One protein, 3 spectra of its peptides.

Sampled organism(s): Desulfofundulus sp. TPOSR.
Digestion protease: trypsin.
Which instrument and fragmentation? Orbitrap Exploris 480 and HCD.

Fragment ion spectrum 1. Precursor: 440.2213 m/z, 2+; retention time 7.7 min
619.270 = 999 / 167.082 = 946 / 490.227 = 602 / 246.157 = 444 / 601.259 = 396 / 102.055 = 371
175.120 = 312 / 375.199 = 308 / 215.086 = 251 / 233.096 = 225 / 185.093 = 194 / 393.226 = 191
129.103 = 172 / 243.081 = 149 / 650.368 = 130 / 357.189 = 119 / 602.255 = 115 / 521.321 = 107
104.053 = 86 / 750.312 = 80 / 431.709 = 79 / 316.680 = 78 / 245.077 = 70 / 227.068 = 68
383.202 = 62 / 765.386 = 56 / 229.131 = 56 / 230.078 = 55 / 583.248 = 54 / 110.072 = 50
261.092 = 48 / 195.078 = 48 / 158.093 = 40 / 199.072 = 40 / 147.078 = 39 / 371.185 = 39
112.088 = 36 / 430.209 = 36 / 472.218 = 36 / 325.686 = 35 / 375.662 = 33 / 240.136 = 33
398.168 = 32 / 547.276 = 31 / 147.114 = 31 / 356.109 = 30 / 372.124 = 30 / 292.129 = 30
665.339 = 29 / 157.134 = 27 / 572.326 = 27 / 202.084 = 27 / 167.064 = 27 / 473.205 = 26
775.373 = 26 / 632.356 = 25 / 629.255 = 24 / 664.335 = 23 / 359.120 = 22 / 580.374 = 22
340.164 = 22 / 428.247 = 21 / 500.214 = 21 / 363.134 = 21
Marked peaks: y1 175.120, y2 246.157, y3 393.226, y4 521.321, y5 650.368, y5 2+ 325.686, y6 765.386, y6 2+ 383.202, b2 230.078, b3 359.120, y1-NH3 158.093, y2-NH3 229.131, y5-H2O 632.356, y5-H2O 2+ 316.680, a2 202.084, parent-NH3 2+ 431.709, E immonium 102.055, R-NH3 immonium 112.088
Best candidate: NDEKFAR
Assignment confidence: secure

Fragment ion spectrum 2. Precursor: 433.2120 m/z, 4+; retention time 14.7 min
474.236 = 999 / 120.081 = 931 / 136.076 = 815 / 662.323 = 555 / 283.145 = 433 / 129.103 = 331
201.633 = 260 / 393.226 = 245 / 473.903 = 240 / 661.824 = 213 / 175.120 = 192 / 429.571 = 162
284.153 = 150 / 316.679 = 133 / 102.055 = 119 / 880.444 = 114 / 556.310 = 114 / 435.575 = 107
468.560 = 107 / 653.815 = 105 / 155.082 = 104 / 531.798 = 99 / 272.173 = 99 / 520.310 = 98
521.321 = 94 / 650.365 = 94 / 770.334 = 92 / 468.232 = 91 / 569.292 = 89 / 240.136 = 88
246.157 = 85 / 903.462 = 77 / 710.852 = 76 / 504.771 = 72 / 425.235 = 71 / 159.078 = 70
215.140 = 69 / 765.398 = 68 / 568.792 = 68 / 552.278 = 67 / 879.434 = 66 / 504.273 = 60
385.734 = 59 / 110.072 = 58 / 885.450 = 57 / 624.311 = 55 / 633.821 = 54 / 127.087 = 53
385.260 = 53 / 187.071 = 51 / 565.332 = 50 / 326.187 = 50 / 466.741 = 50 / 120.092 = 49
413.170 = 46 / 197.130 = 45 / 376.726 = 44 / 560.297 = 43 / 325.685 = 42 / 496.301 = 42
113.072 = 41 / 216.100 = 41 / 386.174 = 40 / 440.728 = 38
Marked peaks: y1 175.120, y2 246.157, y3 393.226, y4 521.321, y5 650.365, y5 2+ 325.685, y6 765.398, y7 879.434, y8 2+ 504.273, y9 2+ 568.792, y11 2+ 661.824, y12 3+ 473.903, y5-H2O 2+ 316.679, y10-H2O 2+ 624.311, a2 283.145, int PG-CO 127.087, int PG 155.082, int GE-CO 159.078, int GE 187.071, int PGEE 413.170, E immonium 102.055, F immonium 120.081, Y immonium 136.076, y8 2+ isotope 504.771, y9 2+ isotope 569.292
Best candidate: FYPGEEKNDEKFAR
Assignment confidence: secure

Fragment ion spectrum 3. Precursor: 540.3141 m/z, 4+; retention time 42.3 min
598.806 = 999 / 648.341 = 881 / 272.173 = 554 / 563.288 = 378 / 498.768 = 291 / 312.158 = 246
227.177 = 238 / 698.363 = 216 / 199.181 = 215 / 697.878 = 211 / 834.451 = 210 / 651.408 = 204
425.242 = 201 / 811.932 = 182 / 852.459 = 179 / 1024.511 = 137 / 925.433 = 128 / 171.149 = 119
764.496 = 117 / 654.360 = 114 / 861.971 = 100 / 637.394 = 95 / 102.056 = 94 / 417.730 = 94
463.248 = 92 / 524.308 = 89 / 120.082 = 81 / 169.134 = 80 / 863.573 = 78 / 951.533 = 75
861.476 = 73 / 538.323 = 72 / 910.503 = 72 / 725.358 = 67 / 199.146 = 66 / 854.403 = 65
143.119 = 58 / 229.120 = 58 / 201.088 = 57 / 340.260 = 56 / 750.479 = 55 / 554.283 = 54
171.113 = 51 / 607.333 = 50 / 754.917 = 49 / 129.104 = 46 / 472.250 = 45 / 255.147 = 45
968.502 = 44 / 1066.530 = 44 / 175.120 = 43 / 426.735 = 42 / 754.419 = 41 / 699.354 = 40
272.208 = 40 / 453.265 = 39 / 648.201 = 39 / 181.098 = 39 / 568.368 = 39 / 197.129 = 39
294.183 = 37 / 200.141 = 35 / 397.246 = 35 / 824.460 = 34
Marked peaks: y1 175.120, y2 272.173, y4 472.250, y8 2+ 463.248, y9 2+ 498.768, y10 2+ 563.288, y11 2+ 598.806, y12 2+ 648.341, y13 2+ 697.878, y14 2+ 754.419, y15 2+ 811.932, y16 2+ 861.476, b2 227.177, b3 340.260, b6 651.408, b7 764.496, b8 863.573, y2-NH3 255.147, y10-H2O 2+ 554.283, y16-H2O 2+ 852.459, a2 199.181, int VA-CO 143.119, int PV-CO 169.134, int VA 171.113, int VV-CO 171.149, int PV 197.129, int VV 199.146, int AE 201.088, int DL 229.120, int PVD 312.158, int LPVD 425.242, int PVDLV 524.308, E immonium 102.056, y14 2+ isotope 754.917, y16 2+ isotope 861.971
Best candidate: LLLPVDLVVAEAARPEAEPR
Assignment confidence: secure

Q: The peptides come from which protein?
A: Phosphoglycerate kinase (pgk, A0A1M6C497, Desulfofundulus thermosubterraneus).

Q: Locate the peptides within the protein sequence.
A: FYPGEEKNDEKFAR (119-132), NDEKFAR (126-132), LLLPVDLVVAEAARPEAEPR (260-279).

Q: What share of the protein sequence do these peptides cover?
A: Coverage 9% (34/395 residues).